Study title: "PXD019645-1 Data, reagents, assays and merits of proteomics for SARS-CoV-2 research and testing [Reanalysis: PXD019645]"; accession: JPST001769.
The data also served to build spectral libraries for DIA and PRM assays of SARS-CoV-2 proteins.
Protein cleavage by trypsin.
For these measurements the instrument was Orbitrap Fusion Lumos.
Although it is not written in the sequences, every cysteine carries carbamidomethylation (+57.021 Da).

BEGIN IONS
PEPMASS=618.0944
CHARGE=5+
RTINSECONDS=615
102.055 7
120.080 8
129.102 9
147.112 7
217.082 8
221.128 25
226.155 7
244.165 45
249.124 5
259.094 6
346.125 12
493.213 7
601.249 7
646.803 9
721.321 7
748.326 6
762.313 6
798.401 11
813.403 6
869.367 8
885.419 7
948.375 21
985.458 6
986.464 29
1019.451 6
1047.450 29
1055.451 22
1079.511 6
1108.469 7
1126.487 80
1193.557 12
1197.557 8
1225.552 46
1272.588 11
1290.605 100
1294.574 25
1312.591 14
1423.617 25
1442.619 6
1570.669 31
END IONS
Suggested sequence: LGHCHTYWAVSEELLPNSGHGPDGEVPK (90%)
Modifications: only the fixed ones; Molecular formula: C136H200N38O43S; Intensity explained: 75%; Precursor neutral mass: 3085.436 Da; Residues whose order the peaks leave open: L1-Y7, S18-H20, G21-V26
Annotated peaks: 147.112 -> y1, 244.165 -> y2, 798.401 -> y8, 1079.511 -> y11, 1193.557 -> y12, 1290.605 -> y13, 869.367 -> b7, 1055.451 -> b8, 1126.487 -> b9, 1225.552 -> b10, 1312.591 -> b11, 721.321 -> b12++, 1570.669 -> b13, 129.102 -> y1-H2O, 226.155 -> y2-H2O, 1272.588 -> y13-H2O, 1108.469 -> b9-H2O, 1294.574 -> b11-H2O, 1423.617 -> b12-H2O, 1197.557 -> a10, 217.082 -> int. SE, 259.094 -> int. EE, 346.125 -> int. SEE, 493.213 -> int. PNSGH, 102.055 -> immonium E